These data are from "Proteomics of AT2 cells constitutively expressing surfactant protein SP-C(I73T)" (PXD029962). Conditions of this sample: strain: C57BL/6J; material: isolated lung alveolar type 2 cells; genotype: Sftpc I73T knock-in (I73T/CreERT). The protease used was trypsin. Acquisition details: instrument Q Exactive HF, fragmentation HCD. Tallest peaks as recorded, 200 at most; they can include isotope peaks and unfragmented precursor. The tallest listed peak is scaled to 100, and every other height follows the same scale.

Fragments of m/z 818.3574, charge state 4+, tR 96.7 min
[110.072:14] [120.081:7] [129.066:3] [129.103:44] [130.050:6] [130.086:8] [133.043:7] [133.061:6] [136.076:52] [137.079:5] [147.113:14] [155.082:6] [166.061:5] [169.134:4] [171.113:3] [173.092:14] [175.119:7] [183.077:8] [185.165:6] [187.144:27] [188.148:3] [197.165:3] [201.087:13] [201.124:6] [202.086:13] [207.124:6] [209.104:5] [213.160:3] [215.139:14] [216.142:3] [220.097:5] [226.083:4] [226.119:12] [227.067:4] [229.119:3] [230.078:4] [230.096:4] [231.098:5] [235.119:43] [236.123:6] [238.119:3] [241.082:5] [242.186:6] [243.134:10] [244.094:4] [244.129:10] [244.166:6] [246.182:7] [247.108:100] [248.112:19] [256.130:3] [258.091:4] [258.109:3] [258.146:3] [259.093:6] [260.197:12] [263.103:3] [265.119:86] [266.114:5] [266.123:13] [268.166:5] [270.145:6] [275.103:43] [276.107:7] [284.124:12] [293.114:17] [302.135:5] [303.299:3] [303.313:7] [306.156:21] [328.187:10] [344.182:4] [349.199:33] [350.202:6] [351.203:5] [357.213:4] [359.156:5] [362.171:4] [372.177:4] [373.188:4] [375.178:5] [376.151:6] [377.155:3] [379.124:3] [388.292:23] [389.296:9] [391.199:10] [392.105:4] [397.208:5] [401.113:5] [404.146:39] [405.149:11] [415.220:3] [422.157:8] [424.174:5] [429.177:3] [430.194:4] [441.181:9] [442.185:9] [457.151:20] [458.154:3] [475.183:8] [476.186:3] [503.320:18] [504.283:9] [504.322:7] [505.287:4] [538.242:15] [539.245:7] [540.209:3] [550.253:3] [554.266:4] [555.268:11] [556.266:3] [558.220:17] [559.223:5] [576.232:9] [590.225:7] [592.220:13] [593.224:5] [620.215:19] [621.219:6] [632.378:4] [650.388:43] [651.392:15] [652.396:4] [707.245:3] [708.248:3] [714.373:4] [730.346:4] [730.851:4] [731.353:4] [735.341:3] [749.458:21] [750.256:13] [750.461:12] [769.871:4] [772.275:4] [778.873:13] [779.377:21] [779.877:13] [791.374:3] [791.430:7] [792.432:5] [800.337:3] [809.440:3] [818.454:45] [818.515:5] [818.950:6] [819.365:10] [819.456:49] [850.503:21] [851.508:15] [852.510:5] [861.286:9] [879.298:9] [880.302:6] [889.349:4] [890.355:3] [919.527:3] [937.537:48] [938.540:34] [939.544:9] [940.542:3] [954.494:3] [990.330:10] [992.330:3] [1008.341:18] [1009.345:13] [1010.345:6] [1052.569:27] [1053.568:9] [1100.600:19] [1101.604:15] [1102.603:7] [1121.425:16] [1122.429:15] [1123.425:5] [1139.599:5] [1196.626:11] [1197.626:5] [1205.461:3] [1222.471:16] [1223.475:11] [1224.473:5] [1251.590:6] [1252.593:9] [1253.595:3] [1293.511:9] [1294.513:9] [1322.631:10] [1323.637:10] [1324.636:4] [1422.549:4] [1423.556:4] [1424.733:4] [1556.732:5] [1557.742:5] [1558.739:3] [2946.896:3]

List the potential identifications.
* EYEATLEEC(+57.02)C(+57.02)AKDDPHAC(+47.98)YSTVFDKLK - 90%

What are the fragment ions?
  110.072 imm. H
  120.081 imm. F
  129.103 y1-H2O
  130.086 y1-NH3
  133.043 imm. C(cam)
  136.076 imm. Y
  137.079 imm. Y 13C
  147.113 y1
  242.186 y2-H2O
  260.197 y2
  265.119 a2
  266.123 a2 13C
  275.103 b2-H2O
  276.107 b2-H2O 13C
  284.124 int(EAT-H2O)
  293.114 b2
  302.135 int(EAT)
  306.156 int(PHA)
  344.182 int(TLE)
  357.213 int(DKL)
  359.156 int(KDD)
  362.171 int(VFD)
  372.177 int(LEE)
  388.292 y3
  389.296 y3 13C
  391.199 int(FDK)
  392.105 int(C(+57.02)C(+57.02)A)
  404.146 b3-H2O
  405.149 b3-H2O 13C
  415.220 int(EATL)
  422.157 b3
  430.194 int(AKDD)
  457.151 int(PHAC(+47.98))
  458.154 int(PHAC(+47.98)) 13C
  475.183 b4-H2O
  476.186 b4-H2O 13C
  503.320 y4
  504.283 int(FDKL)
  504.322 y4 13C
  505.287 int(FDKL) 13C
  576.232 b5-H2O
  620.215 int(PHAC(+47.98)Y)
  621.219 int(PHAC(+47.98)Y) 13C
  632.378 y5-H2O
  650.388 y5
  651.392 y5 13C
  652.396 y5 13C2
  707.245 int(PHAC(+47.98)YS)
  730.346 y12(2+)
  730.851 y12(2+) 13C
  731.353 y12(2+) 13C2
  749.458 y6
  750.461 y6 13C
  769.871 y13-H2O(2+)
  778.873 y13(2+)
  779.377 y13(2+) 13C
  779.877 y13(2+) 13C2
  850.503 y7
  851.508 y7 13C
  852.510 y7 13C2
  919.527 y8-H2O
  937.537 y8
  938.540 y8 13C
  939.544 y8 13C2
  940.542 y8 13C3
  1100.600 y9
  1101.604 y9 13C
  1102.603 y9 13C2
  1251.590 y10
  1252.593 y10 13C
  1253.595 y10 13C2
  1322.631 y11
  1323.637 y11 13C
  1324.636 y11 13C2
  1556.732 y13
  1557.742 y13 13C
  1558.739 y13 13C2

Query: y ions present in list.
y1, y2, y3, y4, y5, y6, y7, y8, y9, y10, y11, y12 and y13.

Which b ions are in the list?
b2 and b3.